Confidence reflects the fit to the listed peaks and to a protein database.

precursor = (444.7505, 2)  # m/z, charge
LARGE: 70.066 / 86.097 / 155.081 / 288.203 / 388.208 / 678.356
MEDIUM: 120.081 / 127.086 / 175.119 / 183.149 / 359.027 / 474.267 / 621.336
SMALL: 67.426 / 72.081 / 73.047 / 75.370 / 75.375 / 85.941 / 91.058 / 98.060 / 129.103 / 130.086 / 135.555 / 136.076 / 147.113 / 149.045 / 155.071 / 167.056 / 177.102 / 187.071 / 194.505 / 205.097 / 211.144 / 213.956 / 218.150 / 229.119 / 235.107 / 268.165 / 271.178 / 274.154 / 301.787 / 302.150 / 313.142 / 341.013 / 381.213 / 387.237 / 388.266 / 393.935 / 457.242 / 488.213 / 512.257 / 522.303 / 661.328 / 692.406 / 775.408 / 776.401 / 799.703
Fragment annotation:
y_1 +R: 175.119
y_2 +I: 288.203
y_4 +GE: 474.267
y_5 +F: 621.336
y_6 +G: 678.356
y_7 +P: 775.408
y_7^2+: 388.208
b_2 +LP: 211.144
b_3 +G: 268.165
y_2-NH3: 271.178
y_4-NH3: 457.242
y_6-NH3: 661.328
a_2: 183.149
internal-PG-CO: 127.086
internal-PG: 155.081
internal-GF-CO: 177.102
internal-GE: 187.071
internal-GF: 205.097
internal-PGF: 302.150
internal-PGFGE: 488.213
immonium P: 70.066
immonium L/I: 86.097
immonium F: 120.081
Sequences that fit:
* LPGFGEIR | very strong, 99%
Theoretical neutral mass: 887.4865 Da
Mass error: -0.1 ppm
Matched intensity: 83%
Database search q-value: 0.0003
Protein: Interphotoreceptor matrix proteoglycan 1 (Impg1, Q8R1W8)
Protein positions: 280-287
Protein's organism: Mus musculus

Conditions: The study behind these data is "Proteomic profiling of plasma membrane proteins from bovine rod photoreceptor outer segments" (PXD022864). The study's record names Bos taurus and Mus musculus. Enzyme: trypsin. Instrument: Q Exactive HF, HCD.